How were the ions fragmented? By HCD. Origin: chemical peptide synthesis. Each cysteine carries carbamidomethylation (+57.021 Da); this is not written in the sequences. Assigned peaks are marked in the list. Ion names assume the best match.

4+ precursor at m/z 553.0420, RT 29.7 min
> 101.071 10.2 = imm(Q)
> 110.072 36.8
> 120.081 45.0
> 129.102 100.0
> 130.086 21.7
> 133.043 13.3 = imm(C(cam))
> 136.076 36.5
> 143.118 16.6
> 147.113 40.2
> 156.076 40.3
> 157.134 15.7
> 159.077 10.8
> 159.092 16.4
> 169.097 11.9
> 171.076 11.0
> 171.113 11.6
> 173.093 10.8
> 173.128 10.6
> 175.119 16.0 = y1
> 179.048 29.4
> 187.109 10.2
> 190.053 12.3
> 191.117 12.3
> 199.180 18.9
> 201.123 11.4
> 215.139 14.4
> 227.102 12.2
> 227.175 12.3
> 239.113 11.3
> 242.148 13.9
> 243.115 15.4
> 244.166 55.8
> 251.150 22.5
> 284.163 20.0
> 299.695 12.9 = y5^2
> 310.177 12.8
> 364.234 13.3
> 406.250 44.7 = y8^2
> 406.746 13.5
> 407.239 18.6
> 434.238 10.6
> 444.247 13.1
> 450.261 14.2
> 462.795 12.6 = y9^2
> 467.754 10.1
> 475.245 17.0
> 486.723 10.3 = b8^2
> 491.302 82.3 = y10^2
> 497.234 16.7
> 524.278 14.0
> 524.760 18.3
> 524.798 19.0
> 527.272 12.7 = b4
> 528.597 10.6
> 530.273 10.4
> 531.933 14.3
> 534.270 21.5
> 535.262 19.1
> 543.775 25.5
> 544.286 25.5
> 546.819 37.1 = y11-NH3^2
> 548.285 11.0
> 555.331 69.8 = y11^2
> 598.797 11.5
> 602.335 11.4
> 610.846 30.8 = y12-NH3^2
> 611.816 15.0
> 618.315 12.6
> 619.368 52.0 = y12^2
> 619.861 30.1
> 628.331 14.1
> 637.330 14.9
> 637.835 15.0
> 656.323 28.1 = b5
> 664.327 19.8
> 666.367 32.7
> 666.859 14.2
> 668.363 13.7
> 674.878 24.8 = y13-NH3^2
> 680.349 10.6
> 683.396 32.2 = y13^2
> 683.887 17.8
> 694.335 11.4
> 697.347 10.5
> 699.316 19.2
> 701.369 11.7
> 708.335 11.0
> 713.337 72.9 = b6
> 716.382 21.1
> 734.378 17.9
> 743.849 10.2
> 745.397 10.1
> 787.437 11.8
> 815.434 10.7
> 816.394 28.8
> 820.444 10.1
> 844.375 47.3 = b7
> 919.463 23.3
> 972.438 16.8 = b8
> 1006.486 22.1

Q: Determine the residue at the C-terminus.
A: Arginine, R.

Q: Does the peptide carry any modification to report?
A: No, there is none to report.

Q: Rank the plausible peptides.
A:
1. RPCLEGMQQQGLGGVPARVR (prob. 99%)

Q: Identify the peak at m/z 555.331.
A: The annotation at m/z 555.331 is y11^2, which stands for the last 11 residues (QGLGGVPARVR), charge 2+.

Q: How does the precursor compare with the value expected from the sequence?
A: Computed m/z 553.0415, giving +0.9 ppm error.

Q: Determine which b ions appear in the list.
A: b4, b5, b6, b7 and b8.

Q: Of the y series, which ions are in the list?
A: y1, y5, y8, y9, y10, y11, y12 and y13.